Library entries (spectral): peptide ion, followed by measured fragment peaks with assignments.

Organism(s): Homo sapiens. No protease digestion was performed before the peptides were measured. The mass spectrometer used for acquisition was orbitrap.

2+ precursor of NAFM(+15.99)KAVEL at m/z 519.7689
ion at 299.062, 999; ion at 167.056, 404; ion at 86.097, 363 = imm. L/I; ion at 120.081, 322 = imm. F;
ion at 243.134, 271 = y(2)-H2O; ion at 158.093, 264 = a(2); ion at 88.040, 237; ion at 344.977, 204;
ion at 166.086, 187; ion at 132.102, 184 = y(1); ion at 186.088, 143 = b(2); ion at 415.037, 140;
ion at 359.029, 125; ion at 201.124, 118; ion at 91.058, 102; ion at 239.095, 101;
ion at 102.056, 94 = imm. E; ion at 72.079, 92 = imm. V; ion at 197.128, 89; ion at 141.066, 85;
ion at 333.156, 80 = b(3); ion at 129.103, 65; ion at 87.056, 62 = a(1); ion at 593.307, 57;
ion at 84.081, 55 = imm. K-NH3; ion at 183.113, 53; ion at 136.076, 52; ion at 84.045, 52 = imm. E-H2O;
ion at 281.051, 52; ion at 229.119, 51; ion at 575.275, 51; ion at 149.045, 51;
ion at 494.247, 45 = int. AFM(+15.99)K; ion at 706.378, 43 = y(6); ion at 73.048, 41; ion at 679.330, 40 = b(6);
ion at 276.138, 39; ion at 223.063, 38; ion at 778.390, 38 = b(7); ion at 187.107, 38;
ion at 559.345, 34 = y(5); ion at 295.111, 31; ion at 218.750, 29; ion at 110.072, 29;
ion at 182.081, 28; ion at 427.163, 28; ion at 277.118, 26; ion at 113.071, 25;
ion at 225.043, 24; ion at 853.449, 22 = y(7); ion at 722.354, 22; ion at 680.319, 22;
ion at 714.389, 21 = b(7)-CH4SO; ion at 480.192, 20 = b(4); ion at 447.345, 20; ion at 934.470, 20;
ion at 345.976, 18; ion at 529.314, 17; ion at 446.241, 17 = int. M(+15.99)KAV; ion at 642.383, 16 = y(6)-CH4SO;
ion at 225.123, 16; ion at 615.322, 15 = b(6)-CH4SO; ion at 789.437, 15; ion at 144.066, 15
Probability correct: 99%

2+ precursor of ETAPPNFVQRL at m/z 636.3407
ion at 970.548, 999 = y(8); ion at 873.493, 442 = y(7); ion at 213.087, 122 = b(2)-H2O; ion at 120.081, 86 = imm. F;
ion at 662.398, 85 = y(5); ion at 776.434, 70 = y(6); ion at 136.076, 66; ion at 1041.575, 61 = y(9);
ion at 437.251, 59 = y(7)^2; ion at 201.123, 58; ion at 515.330, 56 = y(4); ion at 284.125, 55 = b(3)-H2O;
ion at 218.202, 54; ion at 141.102, 51 = int. AP-CO; ion at 254.114, 35; ion at 185.092, 34;
ion at 486.279, 26; ion at 169.097, 26 = int. AP; ion at 475.228, 26; ion at 416.265, 24 = y(3);
ion at 102.055, 23 = a(1); ion at 166.086, 22; ion at 129.102, 22; ion at 195.076, 21;
ion at 429.236, 20; ion at 288.204, 18 = y(2); ion at 231.097, 17 = b(2); ion at 145.646, 15;
ion at 556.215, 15; ion at 182.082, 14; ion at 237.122, 13; ion at 477.260, 13 = y(8)-NH3^2;
ion at 309.158, 13 = int. PPN; ion at 466.728, 12; ion at 525.254, 12; ion at 475.620, 11;
ion at 183.114, 11; ion at 451.398, 11; ion at 116.071, 11; ion at 192.102, 10
Probability correct: 99%

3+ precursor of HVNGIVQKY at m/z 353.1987
ion at 86.097, 999 = imm. L/I; ion at 110.072, 781 = imm. H; ion at 408.199, 590 = b(4); ion at 129.103, 439;
ion at 310.176, 328 = y(2); ion at 237.135, 195 = b(2); ion at 90.056, 184; ion at 240.134, 180;
ion at 209.104, 178; ion at 421.209, 158 = y(3)-NH3; ion at 84.082, 150 = imm. K-NH3; ion at 228.135, 145 = int. VQ;
ion at 209.140, 139 = a(2); ion at 239.151, 137; ion at 136.076, 135 = imm. Y; ion at 493.289, 134 = a(5);
ion at 420.224, 117 = y(3)-H2O; ion at 521.284, 112 = b(5); ion at 537.306, 112 = y(4); ion at 333.167, 90 = b(3)-H2O;
ion at 181.109, 79; ion at 731.378, 74 = b(7)-NH3; ion at 868.409, 73; ion at 120.081, 71;
ion at 438.234, 57 = y(3); ion at 802.420, 55; ion at 117.103, 51; ion at 425.225, 47;
ion at 409.095, 46; ion at 293.149, 44 = y(2)-NH3; ion at 317.194, 37; ion at 211.107, 37 = y(3)-NH3^2;
ion at 235.166, 37; ion at 351.177, 36 = b(3); ion at 380.206, 35 = a(4); ion at 204.050, 35;
ion at 143.118, 33; ion at 939.480, 33; ion at 469.287, 30; ion at 502.267, 28;
ion at 684.321, 28; ion at 504.259, 27 = b(5)-NH3; ion at 222.124, 27; ion at 84.046, 27 = imm. Q-NH3;
ion at 83.061, 26; ion at 138.066, 25; ion at 88.040, 24; ion at 238.637, 23;
ion at 213.113, 22; ion at 205.076, 22; ion at 371.103, 21; ion at 471.199, 20;
ion at 277.087, 20; ion at 257.162, 20 = int. QK; ion at 147.113, 19; ion at 182.082, 19 = y(1);
ion at 390.188, 19 = b(4)-H2O; ion at 334.946, 18; ion at 200.140, 18 = int. VQ-CO; ion at 101.072, 17 = imm. Q;
ion at 269.156, 16 = y(4)^2; ion at 660.315, 16; ion at 246.156, 16; ion at 236.152, 16
Probability correct: 99%

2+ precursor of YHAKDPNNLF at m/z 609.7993
ion at 301.130, 999 = b(2); ion at 355.070, 718; ion at 826.374, 408; ion at 86.097, 376 = imm. L/I;
ion at 923.405, 309 = b(8)-NH3; ion at 136.076, 304 = imm. Y; ion at 284.103, 286; ion at 940.426, 273 = b(8);
ion at 918.469, 227 = y(8); ion at 372.167, 226 = b(3); ion at 273.135, 223 = a(2); ion at 110.072, 211 = imm. H;
ion at 239.096, 200; ion at 906.370, 186; ion at 201.123, 186; ion at 166.061, 169;
ion at 299.061, 169; ion at 615.288, 150 = b(5); ion at 1008.490, 147; ion at 809.338, 133;
ion at 212.103, 131 = int. PN; ion at 510.242, 126; ion at 183.113, 124; ion at 120.081, 121 = imm. F;
ion at 753.389, 120; ion at 736.363, 120; ion at 1036.482, 115 = b(9)-NH3; ion at 300.125, 113;
ion at 991.467, 102; ion at 373.080, 99; ion at 1025.517, 98 = a(9); ion at 166.086, 93 = y(1);
ion at 279.172, 88 = y(2); ion at 1053.505, 87 = b(9); ion at 640.304, 87; ion at 597.274, 85 = b(5)-H2O;
ion at 200.140, 85 = int. AK; ion at 129.102, 82; ion at 457.225, 80; ion at 604.309, 77 = y(5);
ion at 989.403, 77; ion at 827.366, 74; ion at 285.010, 72; ion at 667.286, 71;
ion at 415.036, 71; ion at 87.056, 69 = imm. N; ion at 439.230, 66 = int. PNNL; ion at 418.996, 66;
ion at 326.147, 64 = int. PNN; ion at 437.215, 61; ion at 282.114, 59; ion at 725.393, 54;
ion at 623.281, 54; ion at 862.450, 51; ion at 243.134, 51; ion at 662.287, 50;
ion at 228.135, 49 = int. NL; ion at 182.081, 47; ion at 115.087, 46; ion at 439.692, 45;
ion at 167.055, 44; ion at 228.112, 38; ion at 591.252, 38; ion at 389.186, 37
Probability correct: 99%

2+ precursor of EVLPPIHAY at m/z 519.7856
ion at 697.365, 999 = y(6); ion at 86.097, 646 = imm. L/I; ion at 201.124, 515 = a(2); ion at 229.119, 430 = b(2);
ion at 600.314, 257 = y(5); ion at 390.178, 196 = y(3); ion at 299.062, 180; ion at 445.256, 154 = int. PPIH;
ion at 183.113, 135; ion at 516.296, 98 = int. PPIHA; ion at 211.109, 90 = b(2)-H2O; ion at 167.055, 67;
ion at 136.076, 64 = imm. Y; ion at 182.081, 60 = y(1); ion at 209.104, 60 = int. HA; ion at 183.150, 59 = int. LP-CO;
ion at 810.448, 53 = y(7); ion at 110.072, 47 = imm. H; ion at 308.198, 47 = int. LPP; ion at 133.086, 46;
ion at 348.203, 43 = int. PIH; ion at 350.182, 41; ion at 89.060, 38; ion at 419.240, 33 = int. PIHA;
ion at 72.081, 29 = imm. V; ion at 344.975, 29; ion at 211.143, 29 = int. LP; ion at 488.296, 27;
ion at 534.300, 26; ion at 253.117, 25 = y(2); ion at 102.055, 23 = a(1); ion at 415.035, 22;
ion at 417.256, 20; ion at 149.045, 16; ion at 126.055, 15; ion at 218.918, 14;
ion at 120.082, 13; ion at 359.032, 13; ion at 517.286, 12; ion at 324.190, 12 = b(3)-H2O;
ion at 239.095, 12; ion at 165.055, 10
Probability correct: 99%